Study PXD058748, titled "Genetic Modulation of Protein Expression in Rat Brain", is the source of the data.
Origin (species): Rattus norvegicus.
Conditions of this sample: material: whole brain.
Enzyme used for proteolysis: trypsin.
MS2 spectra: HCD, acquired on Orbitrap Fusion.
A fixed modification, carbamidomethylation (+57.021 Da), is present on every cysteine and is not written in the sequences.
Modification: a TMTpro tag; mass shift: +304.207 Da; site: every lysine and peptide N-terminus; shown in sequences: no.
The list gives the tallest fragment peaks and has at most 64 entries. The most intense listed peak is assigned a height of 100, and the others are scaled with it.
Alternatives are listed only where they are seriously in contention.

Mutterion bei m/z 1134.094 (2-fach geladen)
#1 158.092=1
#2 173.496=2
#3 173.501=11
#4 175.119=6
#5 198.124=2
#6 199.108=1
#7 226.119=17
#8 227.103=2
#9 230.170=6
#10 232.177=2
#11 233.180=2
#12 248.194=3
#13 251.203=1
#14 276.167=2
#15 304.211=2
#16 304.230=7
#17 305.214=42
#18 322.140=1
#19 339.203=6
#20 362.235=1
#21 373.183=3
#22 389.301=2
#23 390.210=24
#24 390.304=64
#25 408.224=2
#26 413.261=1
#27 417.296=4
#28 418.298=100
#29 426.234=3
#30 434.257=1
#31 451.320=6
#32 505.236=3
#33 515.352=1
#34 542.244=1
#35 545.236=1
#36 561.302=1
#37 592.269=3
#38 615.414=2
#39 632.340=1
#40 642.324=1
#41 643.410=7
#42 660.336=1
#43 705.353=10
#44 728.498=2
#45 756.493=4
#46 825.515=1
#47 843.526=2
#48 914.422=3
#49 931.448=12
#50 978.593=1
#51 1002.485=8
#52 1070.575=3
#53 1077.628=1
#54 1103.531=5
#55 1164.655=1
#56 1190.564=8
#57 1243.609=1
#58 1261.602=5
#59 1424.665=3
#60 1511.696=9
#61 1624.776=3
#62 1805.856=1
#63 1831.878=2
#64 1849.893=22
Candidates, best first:
  IPQISYASTAPELSDNTR (very strong)
Molecular formula: C92[13C]7H160N24[15N]2O34
Theoretical neutral mass: 2266.1766 Da
Share of listed intensity explained: 86%
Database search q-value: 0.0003
Precursor neutral mass: 2266.173 Da
Fragment ions:
#1 158.092=1 "y1-NH3"
#2 173.496=2 "n/a"
#3 173.501=11 "n/a"
#4 175.119=6 "y1"
#5 198.124=2 "internal-PQ-CO"
#6 199.108=1 "internal-PE-CO"
#7 226.119=17 "internal-PQ"
#8 227.103=2 "internal-PE"
#9 230.170=6 "n/a"
#10 232.177=2 "n/a"
#11 233.180=2 "n/a"
#12 248.194=3 "n/a"
#13 251.203=1 "n/a"
#14 276.167=2 "y2"
#15 304.211=2 "n/a"
#16 304.230=7 "n/a"
#17 305.214=42 "intact tag"
#18 322.140=1 "internal-SYA"
#19 339.203=6 "internal-PQI"
#20 362.235=1 "n/a"
#21 373.183=3 "y3-NH3"
#22 389.301=2 "n/a"
#23 390.210=24 "y3"
#24 390.304=64 "a1"
#25 408.224=2 "n/a"
#26 413.261=1 "n/a"
#27 417.296=4 "n/a"
#28 418.298=100 "b1"
#29 426.234=3 "internal-PQIS"
#30 434.257=1 "n/a"
#31 451.320=6 "n/a"
#32 505.236=3 "y4"
#33 515.352=1 "b2"
#34 542.244=1 "internal-PELSD"
#35 545.236=1 "n/a"
#36 561.302=1 "n/a"
#37 592.269=3 "y5"
#38 615.414=2 "a3"
#39 632.340=1 "n/a"
#40 642.324=1 "n/a"
#41 643.410=7 "b3"
#42 660.336=1 "internal-PQISYA"
#43 705.353=10 "y6"
#44 728.498=2 "a4"
#45 756.493=4 "b4"
#46 825.515=1 "b5-H2O"
#47 843.526=2 "b5"
#48 914.422=3 "y8-NH3"
#49 931.448=12 "y8"
#50 978.593=1 "n/a"
#51 1002.485=8 "y9"
#52 1070.575=3 "n/a"
#53 1077.628=1 "b7"
#54 1103.531=5 "y10"
#55 1164.655=1 "b8"
#56 1190.564=8 "y11"
#57 1243.609=1 "n/a"
#58 1261.602=5 "y12"
#59 1424.665=3 "y13"
#60 1511.696=9 "y14"
#61 1624.776=3 "y15"
#62 1805.856=1 "n/a"
#63 1831.878=2 "y17-H2O"
#64 1849.893=22 "y17"